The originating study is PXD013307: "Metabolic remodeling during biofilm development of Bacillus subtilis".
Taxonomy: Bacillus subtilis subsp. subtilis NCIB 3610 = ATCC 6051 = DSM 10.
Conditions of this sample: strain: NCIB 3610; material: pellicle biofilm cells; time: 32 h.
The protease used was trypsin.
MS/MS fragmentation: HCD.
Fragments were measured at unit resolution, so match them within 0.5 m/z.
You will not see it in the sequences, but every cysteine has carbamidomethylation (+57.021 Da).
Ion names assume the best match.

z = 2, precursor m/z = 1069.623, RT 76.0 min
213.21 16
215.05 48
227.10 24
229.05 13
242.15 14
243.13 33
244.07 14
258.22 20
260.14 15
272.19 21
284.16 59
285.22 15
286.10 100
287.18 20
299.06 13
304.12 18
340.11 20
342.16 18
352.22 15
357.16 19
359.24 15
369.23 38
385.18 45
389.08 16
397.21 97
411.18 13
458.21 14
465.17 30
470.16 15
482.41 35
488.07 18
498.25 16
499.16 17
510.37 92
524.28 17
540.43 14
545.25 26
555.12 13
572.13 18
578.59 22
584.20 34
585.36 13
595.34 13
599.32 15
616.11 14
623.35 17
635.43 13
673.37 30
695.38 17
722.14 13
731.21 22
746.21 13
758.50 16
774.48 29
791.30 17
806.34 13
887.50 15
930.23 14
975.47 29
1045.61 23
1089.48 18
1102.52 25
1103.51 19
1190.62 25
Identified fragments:
- 359.24: y3 +LAR
- 584.20: y5 +PQ
- 731.21: y6 +F
- 975.47: y8 +PF
- 1089.48: y9 +N
- 545.25: y9++
- 1190.62: y10 +T
- 758.50: y13++ +PDI
- 227.10: b2 +LI
- 284.16: b3 +G
- 397.21: b4 +L
- 510.37: b5 +L
- 623.35: b6 +L
- 229.05: y2-NH3
- 342.16: y3-NH3
- 369.23: a4
- 595.34: a6
- 585.36: y5 iso1
Candidate peptides:
1. LIGLLLPDITNPFFPQLAR - 99%
Modifications: none; Formula: C103H164N24O25; Calculated monoisotopic mass: 2137.2299 Da; Matched intensity: 37%; Protein's organism: Bacillus subtilis; Measured neutral mass: 2137.231 Da; Residues the ladder does not order: P7-I9, P12-F13, P15-Q16, L17-R19